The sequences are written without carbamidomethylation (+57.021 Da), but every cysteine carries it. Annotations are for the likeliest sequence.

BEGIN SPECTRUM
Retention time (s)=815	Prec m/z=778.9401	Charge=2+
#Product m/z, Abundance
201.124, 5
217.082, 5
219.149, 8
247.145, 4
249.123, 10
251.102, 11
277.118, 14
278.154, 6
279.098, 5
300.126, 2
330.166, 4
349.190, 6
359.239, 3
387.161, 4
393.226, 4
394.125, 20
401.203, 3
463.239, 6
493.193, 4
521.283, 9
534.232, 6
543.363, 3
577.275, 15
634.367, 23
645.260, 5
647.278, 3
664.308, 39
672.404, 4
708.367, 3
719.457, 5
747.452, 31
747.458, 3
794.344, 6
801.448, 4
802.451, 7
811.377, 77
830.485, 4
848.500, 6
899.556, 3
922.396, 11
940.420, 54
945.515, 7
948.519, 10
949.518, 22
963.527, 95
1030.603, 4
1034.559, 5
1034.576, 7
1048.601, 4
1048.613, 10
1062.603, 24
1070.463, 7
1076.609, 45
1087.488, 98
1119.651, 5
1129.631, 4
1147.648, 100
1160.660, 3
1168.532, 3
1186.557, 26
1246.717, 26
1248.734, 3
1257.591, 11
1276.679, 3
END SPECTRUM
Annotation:
mz,ion
899.556,y8
1030.603,y9
201.124,a2
Matches:
1) DLNALMALELVNLK: 60%
Another precursor seems to contribute: GVVHQLITDLAVFEFSNNAMK, 3+, precursor 778.40. Ions: y2 278.154, y3 349.190, b4 393.226, b5 521.283, y5 577.275, b6 634.367, y6 664.308, b7 747.452, y7 811.377, b8 848.500, y8 940.420, b9 963.527, b10 1076.609, y9 1087.488, b11 1147.648, y10 1186.557, b12 1246.717, y11 1257.591

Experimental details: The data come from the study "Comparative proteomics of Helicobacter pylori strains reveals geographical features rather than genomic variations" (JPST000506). Bacterial cell lysates digested with trypsin, with phosphopeptide analysis; LC-MS/MS on Q Exactive and TripleTOF 5600 instruments. Digested with trypsin.